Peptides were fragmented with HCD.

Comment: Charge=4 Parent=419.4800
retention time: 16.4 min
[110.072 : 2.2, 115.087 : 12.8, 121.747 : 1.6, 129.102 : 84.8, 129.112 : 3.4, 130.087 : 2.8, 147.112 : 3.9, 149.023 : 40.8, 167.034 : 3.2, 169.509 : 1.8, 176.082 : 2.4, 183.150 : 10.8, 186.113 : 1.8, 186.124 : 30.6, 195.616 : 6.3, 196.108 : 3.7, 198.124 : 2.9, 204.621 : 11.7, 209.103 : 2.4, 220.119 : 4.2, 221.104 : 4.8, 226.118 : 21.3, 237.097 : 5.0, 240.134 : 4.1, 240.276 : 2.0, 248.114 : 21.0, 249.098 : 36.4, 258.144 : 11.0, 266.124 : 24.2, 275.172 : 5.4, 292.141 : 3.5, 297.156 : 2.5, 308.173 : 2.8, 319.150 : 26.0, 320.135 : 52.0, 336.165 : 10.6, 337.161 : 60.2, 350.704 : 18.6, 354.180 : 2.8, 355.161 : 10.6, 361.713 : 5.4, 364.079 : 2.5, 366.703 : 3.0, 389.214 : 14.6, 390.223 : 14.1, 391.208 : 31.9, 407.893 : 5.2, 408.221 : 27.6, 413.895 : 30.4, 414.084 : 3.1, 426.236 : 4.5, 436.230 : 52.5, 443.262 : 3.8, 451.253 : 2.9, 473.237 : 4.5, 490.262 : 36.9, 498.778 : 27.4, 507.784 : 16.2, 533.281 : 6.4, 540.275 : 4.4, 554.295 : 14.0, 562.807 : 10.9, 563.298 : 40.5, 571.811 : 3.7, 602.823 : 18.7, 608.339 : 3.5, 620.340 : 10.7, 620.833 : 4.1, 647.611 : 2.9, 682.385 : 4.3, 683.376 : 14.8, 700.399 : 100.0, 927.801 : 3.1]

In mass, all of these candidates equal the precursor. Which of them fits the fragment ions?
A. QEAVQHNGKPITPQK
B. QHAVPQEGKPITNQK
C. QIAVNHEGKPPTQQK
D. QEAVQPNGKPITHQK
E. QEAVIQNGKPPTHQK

B, QHAVPQEGKPITNQK. Matches (b and y ions) = 2 for A, 15 for B, 3 for C, 2 for D and 3 for E.

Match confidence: very strong
Fragment matches: 147.112 [y1]; 275.172 [y2]; 389.214 [y3]; 490.262 [y4]; 700.399 [y6]; 350.704 [y6^2]; 443.262 [y8^2]; 507.784 [y9^2]; 571.811 [y10^2]; 620.340 [y11^2]; 413.895 [y11^3]; 266.124 [b2]; 337.161 [b3]; 436.230 [b4]; 533.281 [b5]; 129.102 [y1-H2O]; 130.087 [y1-NH3]; 258.144 [y2-NH3]; 473.237 [y4-NH3]; 682.385 [y6-H2O]; 683.376 [y6-NH3]; 498.778 [y9-H2O^2]; 562.807 [y10-H2O^2]; 563.298 [y10-NH3^2]; 248.114 [b2-H2O]; 249.098 [b2-NH3]; 319.150 [b3-H2O]; 320.135 [b3-NH3]; 186.124 [GK internal]; 198.124 [PQ-CO internal]; 209.103 [HA internal]; 226.118 [PQ internal]; 308.173 [HAV internal]; 355.161 [PQE internal]; 426.236 [PITN internal]; 540.275 [PQEGK internal]; 554.295 [PITNQ internal]; 110.072 [H immonium]